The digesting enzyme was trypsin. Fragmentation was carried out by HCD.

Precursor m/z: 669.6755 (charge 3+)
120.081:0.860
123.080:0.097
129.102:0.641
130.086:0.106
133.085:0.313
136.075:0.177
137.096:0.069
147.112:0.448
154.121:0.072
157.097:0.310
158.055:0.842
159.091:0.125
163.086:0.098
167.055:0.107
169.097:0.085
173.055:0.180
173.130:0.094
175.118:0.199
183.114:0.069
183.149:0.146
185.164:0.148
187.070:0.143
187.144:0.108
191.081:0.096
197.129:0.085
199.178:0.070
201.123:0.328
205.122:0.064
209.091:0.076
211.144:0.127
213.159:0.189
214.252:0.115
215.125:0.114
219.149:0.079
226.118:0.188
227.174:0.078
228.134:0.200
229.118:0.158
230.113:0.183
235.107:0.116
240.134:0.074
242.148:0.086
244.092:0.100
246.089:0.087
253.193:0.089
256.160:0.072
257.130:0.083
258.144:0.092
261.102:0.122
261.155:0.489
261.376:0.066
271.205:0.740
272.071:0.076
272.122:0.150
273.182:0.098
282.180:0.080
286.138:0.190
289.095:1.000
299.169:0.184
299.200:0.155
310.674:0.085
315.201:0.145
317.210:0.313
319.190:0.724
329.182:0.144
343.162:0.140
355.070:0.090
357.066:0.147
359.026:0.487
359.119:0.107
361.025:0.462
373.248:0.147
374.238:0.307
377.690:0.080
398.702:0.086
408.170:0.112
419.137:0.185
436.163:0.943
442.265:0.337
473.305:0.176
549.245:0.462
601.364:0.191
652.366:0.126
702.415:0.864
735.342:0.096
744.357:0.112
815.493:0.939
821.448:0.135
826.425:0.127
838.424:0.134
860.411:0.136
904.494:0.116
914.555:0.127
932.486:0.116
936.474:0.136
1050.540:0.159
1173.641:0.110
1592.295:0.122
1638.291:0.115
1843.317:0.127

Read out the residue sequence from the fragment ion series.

For the precursor at m/z 669.6755 in charge state 3+, the neutral mass is 2006.005 Da.

The y series is read from the C-terminus and starts from water plus a proton (19.018):
y1 147.112: +128.094 = K
y2 261.155: +114.043 = N
y3 374.238: +113.083 = L/I
y4 473.305: +99.067 = V
y5 601.364: +128.059 = Q
y6 702.415: +101.051 = T
y7 815.493: +113.078 = L/I
y8 914.555: +99.062 = V
y 1173.641: +259.086 = maybe C(+57.02) + V, or M + Q; order not shown
Remainder from the last y ion to MH+: 833.37 = residues left unassigned

b-ion ladder, read starting at the N-terminus, from a single proton (1.007):
b1 158.055: +157.048 = N with the terminal +43.01
b2 289.095: +131.040 = M
b3 436.163: +147.068 = F
b4 549.245: +113.082 = L/I

Between the cleavages of b 549.245 and y 1173.641, by the precursor mass: 285.13 = maybe E + R, or V + W; order not shown

These singly charged ions give only part of the sequence: (carb)-NMFL<285.13><259.086>VLTQVLNK. Leu and Ile weigh the same, so both are written L.

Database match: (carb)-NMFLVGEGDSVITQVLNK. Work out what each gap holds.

285.13: VGE, 285.132 by calculation
259.086: GDS, 259.080 by calculation
Peptide mass: 2006.014 Da (calculated).

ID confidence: 99%
Ion assignments:
ion	m/z
y1 +K	147.11
y2 +N	261.16
y3 +L	374.24
y4 +V	473.31
y5 +Q	601.36
y6 +T	702.42
y7 +I	815.49
y8 +V	914.56
y11 +GDS	1173.64
b1 +(carb)-N	158.06
b2 +M	289.10
b3 +F	436.16
b4 +L	549.25
y1-H2O	129.10
y1-NH3	130.09
b2-NH3	272.07
b3-NH3	419.14
a2	261.10
a3	408.17
GEG internal	244.09
VGE internal	286.14
TQV internal	329.18
VGEG internal	343.16
GEGD internal	359.12
VITQ internal	442.27
imm. F	120.08